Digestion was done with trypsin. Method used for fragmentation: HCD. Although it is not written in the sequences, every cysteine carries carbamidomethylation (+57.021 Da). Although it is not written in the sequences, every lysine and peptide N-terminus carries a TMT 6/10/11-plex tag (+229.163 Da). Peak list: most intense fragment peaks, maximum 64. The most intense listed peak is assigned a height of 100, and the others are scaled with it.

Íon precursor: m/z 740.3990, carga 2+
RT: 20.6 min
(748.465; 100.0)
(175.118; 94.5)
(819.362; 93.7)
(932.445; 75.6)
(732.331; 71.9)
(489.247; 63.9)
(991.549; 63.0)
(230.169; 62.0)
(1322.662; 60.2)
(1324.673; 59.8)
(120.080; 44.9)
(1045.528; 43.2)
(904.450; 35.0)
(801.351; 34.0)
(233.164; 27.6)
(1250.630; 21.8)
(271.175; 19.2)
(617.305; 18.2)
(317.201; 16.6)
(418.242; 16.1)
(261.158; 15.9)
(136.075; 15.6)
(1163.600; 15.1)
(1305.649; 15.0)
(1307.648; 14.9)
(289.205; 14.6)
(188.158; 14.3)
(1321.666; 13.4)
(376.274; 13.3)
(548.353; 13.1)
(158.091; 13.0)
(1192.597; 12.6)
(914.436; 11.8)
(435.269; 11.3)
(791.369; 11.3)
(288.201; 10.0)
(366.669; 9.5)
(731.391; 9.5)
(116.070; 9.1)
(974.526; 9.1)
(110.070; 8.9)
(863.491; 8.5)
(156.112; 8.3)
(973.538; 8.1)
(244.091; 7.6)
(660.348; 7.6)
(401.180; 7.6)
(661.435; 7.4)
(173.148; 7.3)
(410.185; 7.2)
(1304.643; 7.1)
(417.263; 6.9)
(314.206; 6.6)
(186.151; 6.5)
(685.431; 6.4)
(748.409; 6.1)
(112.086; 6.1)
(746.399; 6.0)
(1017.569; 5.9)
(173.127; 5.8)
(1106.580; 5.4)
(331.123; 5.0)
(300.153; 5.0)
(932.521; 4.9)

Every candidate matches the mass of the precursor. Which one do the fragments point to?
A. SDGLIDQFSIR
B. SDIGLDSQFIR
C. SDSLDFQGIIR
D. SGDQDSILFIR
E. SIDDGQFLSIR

Choose D, SGDQDSILFIR. Tally of matched b and y ions: 7 for A, 7 for B, 5 for C, 18 for D and 6 for E.

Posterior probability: 0.99
Ion assignments: y1 175.118, y2 288.201, y3 435.269, y4 548.353, y5 661.435, y6 748.465, y7 863.491, y8 991.549, y9 1106.580, y10 1163.600, b1 317.201, b3 489.247, b4 617.305, b5 732.331, b6 819.362, b7 932.445, b8 1045.528, b9 1192.597, y1-NH3 158.091, y2-NH3 271.175, y3-NH3 418.242, y8-H2O 973.538, y8-NH3 974.526, b6-H2O 801.351, b7-H2O 914.436, a1 289.205, a6 791.369, a7 904.450, parent-H2O²⁺ 731.391, LF-CO internal 233.164, DQ internal 244.091, LF internal 261.158, SIL internal 314.206, QDS internal 331.123, imm(R-NH3) 112.086, imm(F) 120.080, intact tag 230.169